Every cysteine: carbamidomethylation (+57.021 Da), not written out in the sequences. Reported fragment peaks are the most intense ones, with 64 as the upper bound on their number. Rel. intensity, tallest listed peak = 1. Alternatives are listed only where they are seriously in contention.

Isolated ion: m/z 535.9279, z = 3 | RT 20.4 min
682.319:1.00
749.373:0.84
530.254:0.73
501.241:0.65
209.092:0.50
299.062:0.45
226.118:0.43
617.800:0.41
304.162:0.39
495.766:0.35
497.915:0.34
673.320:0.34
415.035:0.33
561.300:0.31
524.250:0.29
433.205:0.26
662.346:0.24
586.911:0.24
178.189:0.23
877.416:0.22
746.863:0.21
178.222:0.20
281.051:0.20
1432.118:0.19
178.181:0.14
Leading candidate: NKEEDLQSTKEER
Confidence: 0.99
Other contenders: none found
Mods: none
Molecular formula: C64H108N20O28
Calculated monoisotopic mass: 1604.7642 Da
Bonds covered: 9 of 12
From protein: Endoplasmic reticulum lectin 1 (ERLEC1, Q96DZ1)
Residues: 291-303
Stretches of unproven order: E4-D5, L6-Q7, E12-R13
Peak labels: b2-17 = 226.118 | y2 = 304.162 | y3 = 433.205 | y8^2 = 495.766 | y12^3 = 497.915 | p-17^3 = 530.254 | y4 = 561.300 | y10^2 = 617.800 | y5 = 662.346 | y11-18^2 = 673.320 | y11^2 = 682.319 | y6 = 749.373

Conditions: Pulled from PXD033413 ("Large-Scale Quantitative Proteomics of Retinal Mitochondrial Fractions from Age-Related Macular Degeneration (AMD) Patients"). organism=Homo sapiens. Sample details: material: retinal pigment epithelium, organelle-enriched fraction; clinical group: no AMD (Minnesota Grading System stage 1). Peptides were generated by digestion with trypsin. Recorded on Orbitrap Fusion Lumos.